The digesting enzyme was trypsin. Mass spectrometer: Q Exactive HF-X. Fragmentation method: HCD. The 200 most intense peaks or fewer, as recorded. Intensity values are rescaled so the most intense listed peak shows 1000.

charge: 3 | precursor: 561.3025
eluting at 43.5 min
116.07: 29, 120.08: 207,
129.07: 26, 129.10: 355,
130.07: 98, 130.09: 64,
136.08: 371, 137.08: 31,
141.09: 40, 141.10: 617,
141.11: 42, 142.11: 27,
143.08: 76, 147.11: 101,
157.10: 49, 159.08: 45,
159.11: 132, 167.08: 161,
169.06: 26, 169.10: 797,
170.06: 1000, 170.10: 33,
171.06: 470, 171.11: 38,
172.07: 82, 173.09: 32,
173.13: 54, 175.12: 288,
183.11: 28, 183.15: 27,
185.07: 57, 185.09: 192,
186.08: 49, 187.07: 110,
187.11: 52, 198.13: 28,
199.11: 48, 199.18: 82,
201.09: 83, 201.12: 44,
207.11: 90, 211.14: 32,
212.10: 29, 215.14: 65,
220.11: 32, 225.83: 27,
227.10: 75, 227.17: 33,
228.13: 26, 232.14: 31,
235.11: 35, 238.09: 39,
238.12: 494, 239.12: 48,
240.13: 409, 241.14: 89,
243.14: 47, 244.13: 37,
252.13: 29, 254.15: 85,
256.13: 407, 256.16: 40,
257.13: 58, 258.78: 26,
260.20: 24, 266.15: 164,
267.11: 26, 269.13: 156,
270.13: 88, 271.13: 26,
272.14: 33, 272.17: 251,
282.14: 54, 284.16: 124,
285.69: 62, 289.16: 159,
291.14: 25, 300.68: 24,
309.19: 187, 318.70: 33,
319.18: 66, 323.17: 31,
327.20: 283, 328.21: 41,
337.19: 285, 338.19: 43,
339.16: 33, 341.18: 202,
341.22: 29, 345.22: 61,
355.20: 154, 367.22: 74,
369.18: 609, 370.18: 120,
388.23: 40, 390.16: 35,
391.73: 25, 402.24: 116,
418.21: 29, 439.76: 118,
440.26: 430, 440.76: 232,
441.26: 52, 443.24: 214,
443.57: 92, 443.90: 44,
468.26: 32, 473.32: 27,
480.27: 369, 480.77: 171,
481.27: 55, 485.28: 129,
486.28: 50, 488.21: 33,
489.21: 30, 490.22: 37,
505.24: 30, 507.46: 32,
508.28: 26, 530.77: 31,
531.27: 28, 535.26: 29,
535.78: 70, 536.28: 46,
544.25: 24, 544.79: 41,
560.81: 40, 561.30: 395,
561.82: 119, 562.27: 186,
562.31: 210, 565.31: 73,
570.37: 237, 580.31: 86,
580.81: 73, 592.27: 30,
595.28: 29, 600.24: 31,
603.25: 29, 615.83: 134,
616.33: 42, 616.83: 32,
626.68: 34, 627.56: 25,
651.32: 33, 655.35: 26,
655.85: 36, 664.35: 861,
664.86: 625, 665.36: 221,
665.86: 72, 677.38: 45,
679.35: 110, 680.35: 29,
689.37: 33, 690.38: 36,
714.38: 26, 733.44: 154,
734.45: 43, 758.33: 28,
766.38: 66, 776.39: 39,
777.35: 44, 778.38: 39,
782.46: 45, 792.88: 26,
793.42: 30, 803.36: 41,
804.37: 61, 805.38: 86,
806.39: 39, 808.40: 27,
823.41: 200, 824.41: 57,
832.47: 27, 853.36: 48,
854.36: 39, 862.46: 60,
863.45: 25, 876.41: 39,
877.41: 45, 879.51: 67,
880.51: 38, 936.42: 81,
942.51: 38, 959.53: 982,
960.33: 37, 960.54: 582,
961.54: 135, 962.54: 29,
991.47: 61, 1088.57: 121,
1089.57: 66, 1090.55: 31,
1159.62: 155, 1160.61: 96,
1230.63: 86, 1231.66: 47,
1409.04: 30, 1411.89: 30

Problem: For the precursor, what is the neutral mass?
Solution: Using (m/z − 1.00728) × 3, the mass is 1680.886 Da.

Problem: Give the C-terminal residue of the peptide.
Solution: Arginine (R)

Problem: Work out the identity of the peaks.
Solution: 136.08 [Imm-Y] | 137.08 [Imm-Y iso1] | 141.10 [a2] | 142.11 [a2 iso1] | 143.08 [int(AA)] | 157.10 [int(PS-CO)] | 159.11 [int(SV-CO)] | 167.08 [int(PS-H2O)] | 169.10 [b2] | 170.10 [b2 iso1] | 171.11 [int(GI)] | 173.09 [int(AE-CO)] | 175.12 [y1] | 185.09 [int(PS)] | 187.11 [int(SV)] | 199.11 [int(EP-CO)] | 201.09 [int(AE)] | 227.10 [int(EP)] | 228.13 [a3] | 238.12 [b3-H2O] | 239.12 [b3-H2O iso1] | 240.13 [int(PAA)] | 241.14 [int(PAA) iso1] | 256.13 [b3] | 257.13 [b3 iso1] | 266.15 [int(PSV-H2O)] | 284.16 [int(PSV)] | 285.69 [y5++] | 327.20 [a4] | 328.21 [a4 iso1] | 337.19 [b4-H2O] | 338.19 [b4-H2O iso1] | 345.22 [y3] | 355.20 [b4] | 367.22 [y6++] | 369.18 [int(PAAE)] | 370.18 [int(PAAE) iso1] | 390.16 [int(PEY)] | 473.32 [y4] | 480.27 [y8++] | 480.77 [y8++ iso1] | 481.27 [y8++ iso2] | 535.78 [y9-H2O++] | 536.28 [y9-H2O++ iso1] | 544.79 [y9++] | 561.30 [prec+++] | 570.37 [y5] | 580.31 [y10++] | 580.81 [y10++ iso1] | 615.83 [y11++] | 616.33 [y11++ iso1] | 616.83 [y11++ iso2] | 655.35 [y12-H2O++] | 655.85 [y12-H2O++ iso1] | 664.35 [y12++] | 664.86 [y12++ iso1] | 665.36 [y12++ iso2] | 665.86 [y12++ iso3] | 733.44 [y6] | 734.45 [y6 iso1] | 942.51 [y8-NH3] | 959.53 [y8] | 960.54 [y8 iso1] | 961.54 [y8 iso2] | 962.54 [y8 iso3] | 1088.57 [y9] | 1089.57 [y9 iso1] | 1159.62 [y10] | 1160.61 [y10 iso1]

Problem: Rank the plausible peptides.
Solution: APSVPAAEPEYPKGIR, almost certain
Further peaks fit a co-eluting peptide: EGLGSNYLGGR, charge 2, m/z 561.78; its peaks: 187.07 [b2] | 232.14 [y2] | 289.16 [y3] | 402.24 [y4] | 565.31 [y5] | 679.35 [y6] | 766.38 [y7] | 823.41 [y8]